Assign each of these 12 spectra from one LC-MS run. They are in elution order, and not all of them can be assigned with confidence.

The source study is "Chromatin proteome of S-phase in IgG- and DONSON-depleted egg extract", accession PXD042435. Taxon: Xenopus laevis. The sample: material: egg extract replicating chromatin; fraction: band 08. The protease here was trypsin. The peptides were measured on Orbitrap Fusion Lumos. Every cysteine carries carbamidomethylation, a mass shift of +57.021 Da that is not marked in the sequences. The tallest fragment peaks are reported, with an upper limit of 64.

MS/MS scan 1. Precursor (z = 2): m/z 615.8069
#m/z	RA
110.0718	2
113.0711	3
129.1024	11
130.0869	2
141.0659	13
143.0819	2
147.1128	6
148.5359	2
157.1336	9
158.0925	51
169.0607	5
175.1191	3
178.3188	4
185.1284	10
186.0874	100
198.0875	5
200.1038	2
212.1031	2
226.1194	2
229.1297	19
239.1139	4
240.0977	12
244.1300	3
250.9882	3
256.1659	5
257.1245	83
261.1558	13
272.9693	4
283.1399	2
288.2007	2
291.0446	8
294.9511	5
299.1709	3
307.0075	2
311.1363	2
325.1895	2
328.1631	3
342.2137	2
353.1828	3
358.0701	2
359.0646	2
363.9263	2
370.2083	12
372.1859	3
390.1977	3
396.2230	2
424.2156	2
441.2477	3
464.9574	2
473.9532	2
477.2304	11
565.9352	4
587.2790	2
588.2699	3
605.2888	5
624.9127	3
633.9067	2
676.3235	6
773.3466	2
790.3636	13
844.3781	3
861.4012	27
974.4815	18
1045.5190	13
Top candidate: NAALANAQSENK (prob. 99%)
Calculated monoisotopic mass: 1229.6000 Da; Bond coverage: 10 of 11; Observed mass: 1229.599 Da; Residues whose order the peaks leave open: N1-A2
Fragment annotation:
m/z 186.0874: b2
m/z 257.1245: b3
m/z 158.0925: a2
m/z 861.4012: y8
m/z 229.1297: a3
m/z 974.4815: y9
m/z 261.1558: y2
m/z 790.3636: y7
m/z 1045.5190: y10
m/z 240.0977: b3-NH3
m/z 370.2083: b4
m/z 477.2304: y4
m/z 129.1024: y1-H2O
m/z 185.1284: internal-AL
m/z 157.1336: internal-AL-CO
m/z 676.3235: y6
m/z 147.1128: y1
m/z 169.0607: b2-NH3
m/z 605.2888: y5
m/z 256.1659: internal-AAL
m/z 239.1139: b3-H2O
m/z 844.3781: y8-NH3
m/z 441.2477: b5
m/z 244.1300: y2-NH3
m/z 390.1977: y3
m/z 353.1828: b4-NH3
m/z 299.1709: internal-LAN
m/z 372.1859: y3-H2O
m/z 143.0819: internal-AA
m/z 424.2156: b5-NH3
m/z 773.3466: y7-NH3
m/z 587.2790: y5-H2O
m/z 342.2137: a4
m/z 130.0869: y1-NH3
m/z 200.1038: internal-AQ

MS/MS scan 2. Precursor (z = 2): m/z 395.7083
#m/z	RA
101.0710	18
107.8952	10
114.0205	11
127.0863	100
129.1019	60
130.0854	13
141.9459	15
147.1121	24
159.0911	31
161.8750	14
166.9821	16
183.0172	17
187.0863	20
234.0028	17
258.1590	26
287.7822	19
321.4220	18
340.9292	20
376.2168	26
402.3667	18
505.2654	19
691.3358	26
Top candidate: unknown
Observed mass: 789.402 Da

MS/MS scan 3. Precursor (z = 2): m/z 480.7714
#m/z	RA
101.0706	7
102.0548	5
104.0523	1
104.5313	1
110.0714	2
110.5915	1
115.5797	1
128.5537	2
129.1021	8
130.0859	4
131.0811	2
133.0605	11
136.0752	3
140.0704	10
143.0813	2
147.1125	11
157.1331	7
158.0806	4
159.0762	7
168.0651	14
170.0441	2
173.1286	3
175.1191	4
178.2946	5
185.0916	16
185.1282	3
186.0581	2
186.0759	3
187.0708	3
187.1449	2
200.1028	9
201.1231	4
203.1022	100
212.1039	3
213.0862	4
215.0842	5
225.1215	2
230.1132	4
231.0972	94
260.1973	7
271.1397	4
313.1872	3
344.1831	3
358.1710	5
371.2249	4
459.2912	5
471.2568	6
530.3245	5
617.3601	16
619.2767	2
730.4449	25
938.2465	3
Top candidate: TELSAAQIK (prob. 99%)
Calculated monoisotopic mass: 959.5288 Da; Bond coverage: 6 of 8; Source protein: 54 kDa nucleoporin (nup54.L, A0A8J1N0I9); Protein positions: 365-373; Observed mass: 959.528 Da; Residues whose order the peaks leave open: T1-E2, A6-Q7
Fragment annotation:
m/z 203.1022: a2
m/z 231.0972: b2
m/z 730.4449: y7
m/z 617.3601: y6
m/z 147.1125: y1
m/z 200.1028: internal-AQ
m/z 129.1021: y1-H2O
m/z 260.1973: y2
m/z 101.0706: Q immonium
m/z 159.0762: internal-SA
m/z 102.0548: E immonium
m/z 459.2912: y4
m/z 358.1710: internal-SAAQ
m/z 530.3245: y5
m/z 201.1231: internal-LS
m/z 130.0859: y1-NH3
m/z 271.1397: internal-AAQ
m/z 230.1132: internal-SAA
m/z 213.0862: b2-H2O
m/z 371.2249: y3-NH3
m/z 173.1286: internal-LS-CO
m/z 212.1039: internal-SAA-H2O
m/z 344.1831: b3
m/z 313.1872: internal-AQI
m/z 143.0813: internal-AA
m/z 131.0811: internal-SA-CO

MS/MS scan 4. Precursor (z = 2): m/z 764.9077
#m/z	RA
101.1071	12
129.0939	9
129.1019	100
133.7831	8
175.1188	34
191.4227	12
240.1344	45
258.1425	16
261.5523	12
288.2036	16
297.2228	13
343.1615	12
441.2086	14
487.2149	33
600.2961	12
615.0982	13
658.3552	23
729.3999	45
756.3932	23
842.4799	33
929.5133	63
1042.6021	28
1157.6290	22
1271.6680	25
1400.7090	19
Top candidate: KENDLSLAQNQLR (prob. 99%)
Calculated monoisotopic mass: 1527.8005 Da; Bond coverage: 10 of 12; Source protein: Lamin-B3 (lmnb3.L, P10999); Protein positions: 122-134; Observed mass: 1527.801 Da; Residues whose order the peaks leave open: Q9-Q11
Fragment annotation:
m/z 929.5133: y8
m/z 240.1344: b2-H2O
m/z 729.3999: y6
m/z 175.1188: y1
m/z 487.2149: b4
m/z 842.4799: y7
m/z 1042.6021: y9
m/z 1271.6680: y11
m/z 658.3552: y5
m/z 756.3932: p-NH3++
m/z 1157.6290: y10
m/z 1400.7090: y12
m/z 258.1425: b2
m/z 288.2036: y2
m/z 101.1071: a1
m/z 600.2961: b5
m/z 343.1615: internal-NDL

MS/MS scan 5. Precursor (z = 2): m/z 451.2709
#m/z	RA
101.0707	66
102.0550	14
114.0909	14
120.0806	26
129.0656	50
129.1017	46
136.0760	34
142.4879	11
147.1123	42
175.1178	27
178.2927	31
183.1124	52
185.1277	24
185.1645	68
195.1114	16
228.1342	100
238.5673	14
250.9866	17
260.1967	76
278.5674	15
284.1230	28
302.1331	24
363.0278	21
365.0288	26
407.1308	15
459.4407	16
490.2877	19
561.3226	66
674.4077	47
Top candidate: GAVIATELK (prob. 95%)
Calculated monoisotopic mass: 900.5280 Da; Bond coverage: 6 of 8; Source protein: Eukaryotic translation initiation factor 3 subunit D (eif3d, Q7ZTM9); Protein positions: 421-429; Observed mass: 900.527 Da; Residues whose order the peaks leave open: G1-A2, T6-E7
Fragment annotation:
m/z 228.1342: b3
m/z 260.1967: y2
m/z 101.0707: a2
m/z 561.3226: y5
m/z 129.0656: b2
m/z 674.4077: y6
m/z 129.1017: y1-H2O
m/z 147.1123: y1
m/z 284.1230: internal-ATE-H2O
m/z 185.1277: internal-IA
m/z 302.1331: internal-ATE
m/z 490.2877: y4
m/z 102.0550: E immonium

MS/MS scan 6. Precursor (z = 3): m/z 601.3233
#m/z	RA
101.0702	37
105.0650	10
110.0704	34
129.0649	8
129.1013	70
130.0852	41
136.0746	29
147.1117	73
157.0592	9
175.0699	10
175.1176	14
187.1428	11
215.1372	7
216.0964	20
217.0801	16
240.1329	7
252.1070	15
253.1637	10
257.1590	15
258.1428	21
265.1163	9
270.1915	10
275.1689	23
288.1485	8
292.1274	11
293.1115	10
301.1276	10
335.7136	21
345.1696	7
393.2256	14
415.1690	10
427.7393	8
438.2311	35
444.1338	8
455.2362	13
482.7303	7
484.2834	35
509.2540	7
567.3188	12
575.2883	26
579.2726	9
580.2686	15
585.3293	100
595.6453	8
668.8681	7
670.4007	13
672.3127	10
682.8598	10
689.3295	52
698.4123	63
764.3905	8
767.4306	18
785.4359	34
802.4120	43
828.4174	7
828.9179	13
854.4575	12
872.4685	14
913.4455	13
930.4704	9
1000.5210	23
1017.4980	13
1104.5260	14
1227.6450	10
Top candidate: LRVDTLSSQLNHYQK (prob. 99%)
Calculated monoisotopic mass: 1800.9482 Da; Bond coverage: 12 of 14; Source protein: Lamin-B3 (lmnb3.L, P10999); Protein positions: 296-310; Observed mass: 1800.948 Da; Residues whose order the peaks leave open: L1-R2, V3-D4
Fragment annotation:
m/z 585.3293: b5
m/z 147.1117: y1
m/z 129.1013: y1-H2O
m/z 698.4123: b6
m/z 689.3295: y5
m/z 802.4120: y6
m/z 130.0852: y1-NH3
m/z 101.0702: Q immonium
m/z 438.2311: y3
m/z 484.2834: b4
m/z 110.0704: H immonium
m/z 785.4359: b7
m/z 136.0746: Y immonium
m/z 575.2883: y4
m/z 275.1689: y2
m/z 258.1428: y2-NH3
m/z 216.0964: internal-SQ
m/z 767.4306: b7-H2O
m/z 217.0801: internal-DT
m/z 257.1590: y2-H2O
m/z 252.1070: internal-NH
m/z 393.2256: b7++
m/z 1104.5260: y9
m/z 872.4685: b8
m/z 1017.4980: y8
m/z 828.9179: b14++ M+1
m/z 913.4455: y7-NH3
m/z 567.3188: b5-H2O
m/z 854.4575: b8-H2O
m/z 292.1274: internal-YQ
m/z 187.1428: internal-TL-CO
m/z 253.1637: b2-NH3
m/z 415.1690: internal-NHY
m/z 682.8598: b12++
m/z 301.1276: internal-HY
m/z 270.1915: b2
m/z 175.0699: internal-SS
m/z 157.0592: internal-SS-H2O
m/z 930.4704: y7
m/z 595.6453: p-NH3+++
m/z 764.3905: b13++
m/z 288.1485: y4++
m/z 427.7393: b8-H2O++
m/z 215.1372: internal-TL
m/z 345.1696: y5++
m/z 509.2540: y8++
m/z 828.4174: b14++

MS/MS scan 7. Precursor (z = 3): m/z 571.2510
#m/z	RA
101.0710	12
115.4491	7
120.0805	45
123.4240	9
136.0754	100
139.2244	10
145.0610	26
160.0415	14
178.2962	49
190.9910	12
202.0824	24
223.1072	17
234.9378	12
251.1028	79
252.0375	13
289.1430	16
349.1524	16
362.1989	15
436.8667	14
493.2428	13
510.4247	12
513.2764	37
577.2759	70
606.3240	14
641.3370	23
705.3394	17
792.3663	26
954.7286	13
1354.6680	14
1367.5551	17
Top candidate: SGGFSSFSYSGAPM(ox)ASR (prob. 90%)
Calculated monoisotopic mass: 1710.7308 Da; Bond coverage: 6 of 16; Observed mass: 1710.731 Da; Residues whose order the peaks leave open: S1-G2, S5-Y9, G11-A12, P13-R17
Fragment annotation:
m/z 136.0754: Y immonium
m/z 251.1028: internal-SY
m/z 577.2759: y5
m/z 120.0805: F immonium
m/z 513.2764: y5-CH4SO
m/z 145.0610: b2
m/z 792.3663: y8
m/z 202.0824: b3
m/z 641.3370: y7-CH4SO
m/z 223.1072: internal-SY-CO
m/z 705.3394: y7
m/z 289.1430: y5++
m/z 349.1524: b4

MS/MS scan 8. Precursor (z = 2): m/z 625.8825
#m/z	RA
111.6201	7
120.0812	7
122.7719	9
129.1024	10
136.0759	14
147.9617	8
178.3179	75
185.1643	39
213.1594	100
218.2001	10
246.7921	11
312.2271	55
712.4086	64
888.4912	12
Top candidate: VLVVQPAQQLR (prob. 90%)
Calculated monoisotopic mass: 1249.7507 Da; Bond coverage: 3 of 10; Observed mass: 1249.750 Da; Residues whose order the peaks leave open: V1-L2, V4-Q5, P6-R11
Fragment annotation:
m/z 213.1594: b2
m/z 712.4086: y6
m/z 312.2271: b3
m/z 185.1643: a2

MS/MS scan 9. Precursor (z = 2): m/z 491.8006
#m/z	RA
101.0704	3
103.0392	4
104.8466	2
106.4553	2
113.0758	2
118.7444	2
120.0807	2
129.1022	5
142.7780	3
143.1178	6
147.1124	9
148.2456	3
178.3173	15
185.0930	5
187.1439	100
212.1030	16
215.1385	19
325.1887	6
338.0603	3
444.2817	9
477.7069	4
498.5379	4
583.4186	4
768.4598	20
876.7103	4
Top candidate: TIPNLPSIK (prob. 90%)
Calculated monoisotopic mass: 981.5859 Da; Bond coverage: 3 of 8; Source protein: Nuclear pore complex protein Nup50 (nup50.S, Q6DCU3); Protein positions: 208-216; Observed mass: 981.587 Da; Residues whose order the peaks leave open: T1-I2, P3-L5, P6-I8
Fragment annotation:
m/z 187.1439: a2
m/z 768.4598: y7
m/z 215.1385: b2
m/z 212.1030: internal-PN
m/z 444.2817: y4
m/z 147.1124: y1
m/z 325.1887: internal-IPN
m/z 129.1022: y1-H2O
m/z 185.0930: internal-PS

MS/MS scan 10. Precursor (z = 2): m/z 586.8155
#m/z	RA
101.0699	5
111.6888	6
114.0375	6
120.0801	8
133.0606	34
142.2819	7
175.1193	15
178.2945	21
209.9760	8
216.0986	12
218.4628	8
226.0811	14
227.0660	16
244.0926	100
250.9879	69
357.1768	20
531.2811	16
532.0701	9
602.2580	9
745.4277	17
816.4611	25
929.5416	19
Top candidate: DQIATILQDR (prob. 90%)
Calculated monoisotopic mass: 1171.6197 Da; Bond coverage: 4 of 9; Observed mass: 1171.616 Da; Residues whose order the peaks leave open: D1-Q2, T5-D9
Fragment annotation:
m/z 244.0926: b2
m/z 816.4611: y7
m/z 357.1768: b3
m/z 929.5416: y8
m/z 745.4277: y6
m/z 227.0660: b2-NH3
m/z 175.1193: y1
m/z 226.0811: b2-H2O
m/z 216.0986: a2
m/z 101.0699: Q immonium

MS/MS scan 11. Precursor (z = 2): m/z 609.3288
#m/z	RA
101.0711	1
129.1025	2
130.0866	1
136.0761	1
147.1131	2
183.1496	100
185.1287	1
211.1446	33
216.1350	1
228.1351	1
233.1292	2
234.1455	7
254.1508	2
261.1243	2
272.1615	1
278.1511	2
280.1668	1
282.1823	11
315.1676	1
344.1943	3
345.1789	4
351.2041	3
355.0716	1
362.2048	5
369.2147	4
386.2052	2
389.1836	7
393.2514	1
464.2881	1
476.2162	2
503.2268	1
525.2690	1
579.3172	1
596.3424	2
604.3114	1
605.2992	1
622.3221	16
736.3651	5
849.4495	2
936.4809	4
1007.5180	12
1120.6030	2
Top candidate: IPSALQCVTTK (prob. 45%)
Observed mass: 1216.643 Da
Fragment annotation:
m/z 183.1496: a2
m/z 211.1446: b2
m/z 1007.5180: y9
m/z 736.3651: y6
m/z 369.2147: b4
m/z 351.2041: b4-H2O
m/z 147.1131: y1
m/z 129.1025: y1-H2O
m/z 849.4495: y7
m/z 254.1508: internal-SAL-H2O
m/z 185.1287: internal-AL
m/z 272.1615: internal-SAL
m/z 280.1668: b3-H2O
m/z 464.2881: b5-H2O
m/z 130.0866: y1-NH3
m/z 101.0711: Q immonium

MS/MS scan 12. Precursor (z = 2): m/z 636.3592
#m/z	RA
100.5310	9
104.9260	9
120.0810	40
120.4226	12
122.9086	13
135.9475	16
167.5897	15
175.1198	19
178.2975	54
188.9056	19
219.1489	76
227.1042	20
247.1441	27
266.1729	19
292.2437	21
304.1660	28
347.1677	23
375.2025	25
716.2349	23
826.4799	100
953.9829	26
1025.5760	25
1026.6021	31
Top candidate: VFGAAPLENVVR (prob. 85%)
Calculated monoisotopic mass: 1270.7034 Da; Bond coverage: 5 of 11; Observed mass: 1270.704 Da; Residues whose order the peaks leave open: V1-F2, P6-V11
Fragment annotation:
m/z 826.4799: y7
m/z 219.1489: a2
m/z 120.0810: F immonium
m/z 304.1660: b3
m/z 247.1441: b2
m/z 375.2025: b4
m/z 1025.5760: y10
m/z 175.1198: y1